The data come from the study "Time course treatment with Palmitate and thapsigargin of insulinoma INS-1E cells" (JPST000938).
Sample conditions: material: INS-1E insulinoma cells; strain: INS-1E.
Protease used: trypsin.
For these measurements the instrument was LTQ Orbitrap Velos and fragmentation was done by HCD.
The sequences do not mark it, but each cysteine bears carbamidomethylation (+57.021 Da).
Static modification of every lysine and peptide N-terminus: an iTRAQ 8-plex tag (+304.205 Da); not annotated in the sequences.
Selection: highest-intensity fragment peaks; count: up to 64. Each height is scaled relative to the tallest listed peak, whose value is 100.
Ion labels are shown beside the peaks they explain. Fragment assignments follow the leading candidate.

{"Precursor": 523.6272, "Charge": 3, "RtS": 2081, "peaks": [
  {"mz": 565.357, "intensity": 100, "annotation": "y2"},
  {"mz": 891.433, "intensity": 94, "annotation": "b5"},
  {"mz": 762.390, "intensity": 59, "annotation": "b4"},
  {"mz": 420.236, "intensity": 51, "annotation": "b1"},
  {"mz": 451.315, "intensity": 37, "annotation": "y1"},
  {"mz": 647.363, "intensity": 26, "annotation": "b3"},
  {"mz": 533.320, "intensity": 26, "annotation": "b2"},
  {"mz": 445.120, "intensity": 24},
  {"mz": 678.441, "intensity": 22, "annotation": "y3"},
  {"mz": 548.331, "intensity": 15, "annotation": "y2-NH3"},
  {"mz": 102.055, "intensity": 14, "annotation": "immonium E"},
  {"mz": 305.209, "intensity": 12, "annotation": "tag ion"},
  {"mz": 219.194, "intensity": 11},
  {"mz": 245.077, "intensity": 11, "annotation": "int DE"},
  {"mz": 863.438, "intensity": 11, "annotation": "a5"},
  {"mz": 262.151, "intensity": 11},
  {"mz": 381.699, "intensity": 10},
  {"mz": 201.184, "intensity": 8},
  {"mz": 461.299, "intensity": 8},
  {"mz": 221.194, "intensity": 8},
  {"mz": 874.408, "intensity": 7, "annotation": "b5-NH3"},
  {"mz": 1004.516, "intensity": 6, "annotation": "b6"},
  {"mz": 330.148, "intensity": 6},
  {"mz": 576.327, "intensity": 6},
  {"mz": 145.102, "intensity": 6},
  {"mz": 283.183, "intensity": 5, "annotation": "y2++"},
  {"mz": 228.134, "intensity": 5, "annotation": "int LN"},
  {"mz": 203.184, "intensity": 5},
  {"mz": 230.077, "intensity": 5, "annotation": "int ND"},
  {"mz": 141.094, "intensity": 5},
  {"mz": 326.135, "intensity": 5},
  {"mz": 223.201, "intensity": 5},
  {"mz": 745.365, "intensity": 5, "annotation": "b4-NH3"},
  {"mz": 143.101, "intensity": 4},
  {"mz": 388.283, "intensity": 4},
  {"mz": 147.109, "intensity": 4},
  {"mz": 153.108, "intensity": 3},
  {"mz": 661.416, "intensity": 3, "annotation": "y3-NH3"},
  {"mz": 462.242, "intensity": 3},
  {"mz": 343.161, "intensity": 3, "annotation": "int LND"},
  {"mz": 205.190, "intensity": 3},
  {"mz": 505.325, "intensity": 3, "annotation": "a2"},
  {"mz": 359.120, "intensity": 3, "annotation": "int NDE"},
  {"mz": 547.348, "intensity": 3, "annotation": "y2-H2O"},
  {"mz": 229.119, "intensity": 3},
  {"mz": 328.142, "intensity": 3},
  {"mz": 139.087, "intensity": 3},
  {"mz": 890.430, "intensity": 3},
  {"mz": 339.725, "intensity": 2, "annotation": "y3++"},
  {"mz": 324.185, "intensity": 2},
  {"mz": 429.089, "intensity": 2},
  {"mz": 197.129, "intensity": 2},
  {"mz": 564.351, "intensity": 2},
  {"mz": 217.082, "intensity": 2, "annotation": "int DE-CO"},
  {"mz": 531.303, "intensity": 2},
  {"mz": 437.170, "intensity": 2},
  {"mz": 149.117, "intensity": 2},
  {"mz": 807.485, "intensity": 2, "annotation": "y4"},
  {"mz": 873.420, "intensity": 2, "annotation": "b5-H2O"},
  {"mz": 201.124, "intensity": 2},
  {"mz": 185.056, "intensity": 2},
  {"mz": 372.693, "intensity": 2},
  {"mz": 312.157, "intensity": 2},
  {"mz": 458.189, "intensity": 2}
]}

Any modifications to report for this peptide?
Nope.

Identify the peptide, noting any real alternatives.
DLNDEINK (confidence 99%)

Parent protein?
Pre-mRNA-splicing factor ISY1 homolog (Isy1, Q6AYB3, Rattus norvegicus), residues 72 to 79 (not unique: other genes encoding it, 1).

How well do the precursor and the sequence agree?
Calc. m/z 523.6295, error -4.4 ppm.

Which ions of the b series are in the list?
b1, b2, b3, b4, b5 and b6.

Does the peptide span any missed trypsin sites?
Zero missed sites.